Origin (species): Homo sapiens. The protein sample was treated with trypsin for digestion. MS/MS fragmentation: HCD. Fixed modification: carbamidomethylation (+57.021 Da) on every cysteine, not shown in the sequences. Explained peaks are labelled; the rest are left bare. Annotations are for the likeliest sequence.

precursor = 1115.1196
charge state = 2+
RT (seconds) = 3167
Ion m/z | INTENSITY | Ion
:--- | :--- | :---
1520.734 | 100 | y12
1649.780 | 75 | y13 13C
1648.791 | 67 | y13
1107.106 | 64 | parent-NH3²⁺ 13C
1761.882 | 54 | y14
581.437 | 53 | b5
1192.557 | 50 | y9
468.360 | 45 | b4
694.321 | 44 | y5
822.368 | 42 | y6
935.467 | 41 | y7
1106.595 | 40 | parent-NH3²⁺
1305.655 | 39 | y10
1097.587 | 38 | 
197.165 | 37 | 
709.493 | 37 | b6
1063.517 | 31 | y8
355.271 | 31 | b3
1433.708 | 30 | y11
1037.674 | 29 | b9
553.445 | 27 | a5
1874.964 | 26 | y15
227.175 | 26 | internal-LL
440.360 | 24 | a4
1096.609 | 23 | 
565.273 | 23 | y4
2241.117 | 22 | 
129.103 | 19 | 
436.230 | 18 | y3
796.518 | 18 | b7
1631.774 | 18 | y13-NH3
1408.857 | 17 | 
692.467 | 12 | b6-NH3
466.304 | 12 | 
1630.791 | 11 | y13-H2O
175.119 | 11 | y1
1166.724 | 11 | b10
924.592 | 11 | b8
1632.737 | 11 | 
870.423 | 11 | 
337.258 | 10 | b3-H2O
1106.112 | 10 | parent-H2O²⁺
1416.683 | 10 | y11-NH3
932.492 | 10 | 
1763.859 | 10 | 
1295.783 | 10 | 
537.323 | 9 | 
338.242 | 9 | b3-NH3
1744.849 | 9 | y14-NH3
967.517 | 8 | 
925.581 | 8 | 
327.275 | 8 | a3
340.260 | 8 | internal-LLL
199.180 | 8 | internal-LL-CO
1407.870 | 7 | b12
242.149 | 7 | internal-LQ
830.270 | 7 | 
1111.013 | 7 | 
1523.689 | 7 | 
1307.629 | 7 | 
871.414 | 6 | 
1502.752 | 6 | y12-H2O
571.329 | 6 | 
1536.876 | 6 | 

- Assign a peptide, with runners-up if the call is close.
  - KLLLLQSQLEQLQEENFR: 99%